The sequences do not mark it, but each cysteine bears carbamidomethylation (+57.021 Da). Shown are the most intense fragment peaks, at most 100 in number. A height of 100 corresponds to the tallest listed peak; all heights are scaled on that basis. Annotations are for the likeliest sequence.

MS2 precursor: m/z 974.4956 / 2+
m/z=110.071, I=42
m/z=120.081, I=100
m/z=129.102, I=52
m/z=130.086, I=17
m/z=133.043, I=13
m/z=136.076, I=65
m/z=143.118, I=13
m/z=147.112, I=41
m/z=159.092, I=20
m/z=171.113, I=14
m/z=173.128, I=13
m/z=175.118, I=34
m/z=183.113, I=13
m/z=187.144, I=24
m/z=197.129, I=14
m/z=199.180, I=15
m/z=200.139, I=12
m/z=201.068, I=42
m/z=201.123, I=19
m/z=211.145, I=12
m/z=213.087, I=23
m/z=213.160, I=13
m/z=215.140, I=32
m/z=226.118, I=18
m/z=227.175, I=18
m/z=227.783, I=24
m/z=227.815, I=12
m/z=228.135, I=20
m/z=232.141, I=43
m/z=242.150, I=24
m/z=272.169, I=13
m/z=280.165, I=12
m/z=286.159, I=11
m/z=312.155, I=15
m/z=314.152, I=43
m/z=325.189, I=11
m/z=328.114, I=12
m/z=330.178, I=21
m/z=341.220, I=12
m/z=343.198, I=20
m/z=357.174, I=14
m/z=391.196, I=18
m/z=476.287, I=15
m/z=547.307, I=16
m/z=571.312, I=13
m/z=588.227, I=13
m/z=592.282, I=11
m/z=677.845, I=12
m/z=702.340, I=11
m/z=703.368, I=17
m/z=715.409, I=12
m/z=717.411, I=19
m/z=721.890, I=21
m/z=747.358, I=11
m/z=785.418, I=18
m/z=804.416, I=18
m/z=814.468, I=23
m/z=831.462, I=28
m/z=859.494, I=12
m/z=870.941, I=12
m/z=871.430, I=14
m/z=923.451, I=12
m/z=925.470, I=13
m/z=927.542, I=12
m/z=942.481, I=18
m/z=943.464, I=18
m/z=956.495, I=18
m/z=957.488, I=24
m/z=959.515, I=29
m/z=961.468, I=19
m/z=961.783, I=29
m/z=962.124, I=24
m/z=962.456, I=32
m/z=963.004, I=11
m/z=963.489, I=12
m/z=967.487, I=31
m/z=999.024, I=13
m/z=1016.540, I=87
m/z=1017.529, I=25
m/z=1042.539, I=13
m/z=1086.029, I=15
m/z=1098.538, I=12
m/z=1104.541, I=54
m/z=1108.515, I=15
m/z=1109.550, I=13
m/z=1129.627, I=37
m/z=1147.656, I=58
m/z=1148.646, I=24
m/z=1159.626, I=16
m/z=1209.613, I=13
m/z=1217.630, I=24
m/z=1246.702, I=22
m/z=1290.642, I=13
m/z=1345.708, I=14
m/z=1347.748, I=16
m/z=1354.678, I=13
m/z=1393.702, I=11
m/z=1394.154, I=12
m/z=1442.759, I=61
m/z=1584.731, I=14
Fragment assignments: 175.118 y1 +R | 715.409 y7 | 814.468 y8 +V | 1147.656 y11 +GYI | 1246.702 y12 +V | 1347.748 y13 +T | 211.145 b2 +LP | 1129.627 y11-H2O | 133.043 imm. C(cam) | 136.076 imm. Y
Top hit: LPDDCTVGYIVEGLLGAR
Probability: 90%
Formula: C85H138N22O28S
Precursor mass error: -0.3 ppm
Intensity explained: 13%
Bonds covered: 7 of 17
Protein: Beta-1,3-N-acetylglucosaminyltransferase radical fringe (Rfng, O09009)
Protein positions: 235-252
Species: Mus musculus
Neutral mass: 1946.977 Da
Residues the ladder does not order: L1-P2, D3-C5, G8-I10, E12-A17

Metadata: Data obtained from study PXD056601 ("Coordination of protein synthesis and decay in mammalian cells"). Organism: Mus musculus. Enzymatic digestion was performed using trypsin. The fragmentation method was HCD, and the measurements were made on Orbitrap Exploris 480.